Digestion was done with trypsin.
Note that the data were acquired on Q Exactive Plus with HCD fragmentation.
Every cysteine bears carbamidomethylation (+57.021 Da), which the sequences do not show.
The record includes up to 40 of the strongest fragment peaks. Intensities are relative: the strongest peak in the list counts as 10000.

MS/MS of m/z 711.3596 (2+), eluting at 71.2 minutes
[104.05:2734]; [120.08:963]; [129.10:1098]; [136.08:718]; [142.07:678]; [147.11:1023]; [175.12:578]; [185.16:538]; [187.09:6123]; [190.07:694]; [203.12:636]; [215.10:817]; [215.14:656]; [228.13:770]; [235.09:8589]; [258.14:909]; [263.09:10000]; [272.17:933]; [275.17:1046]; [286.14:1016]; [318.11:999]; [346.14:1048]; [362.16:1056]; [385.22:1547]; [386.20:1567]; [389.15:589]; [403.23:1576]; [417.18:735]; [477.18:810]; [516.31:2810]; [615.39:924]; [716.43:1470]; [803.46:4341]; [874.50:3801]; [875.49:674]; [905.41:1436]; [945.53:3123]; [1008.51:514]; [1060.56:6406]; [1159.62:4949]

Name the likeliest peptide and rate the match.
MMVDAASTVLQQK (0.99)

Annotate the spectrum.
* 263.09 = b2
* 235.09 = a2
* 1060.56 = y10
* 1159.62 = y11
* 803.46 = y7
* 874.50 = y8
* 945.53 = y9
* 516.31 = y4
* 104.05 = imm M
* 403.23 = y3
* 386.20 = y3-NH3
* 385.22 = y3-H2O
* 716.43 = y6
* 129.10 = y1-H2O
* 362.16 = b3
* 346.14 = int. MVD
* 275.17 = y2
* 147.11 = y1
* 286.14 = int. VDA
* 615.39 = y5
* 258.14 = y2-NH3
* 215.10 = int. VD
* 477.18 = b4
* 417.18 = int. MVDA

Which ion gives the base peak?
The ion b2 gives the peak at m/z 263.09; it corresponds to the first 2 residues (MM), charge 1+.

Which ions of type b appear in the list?
b2, b3 and b4.

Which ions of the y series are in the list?
y1, y2, y3, y4, y5, y6, y7, y8, y9, y10 and y11.

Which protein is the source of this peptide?
Uncharacterized protein (AXG93_1923s1420, A0A176VFL1), residues 493 to 505; the same sequence is also encoded elsewhere (other genes: 1).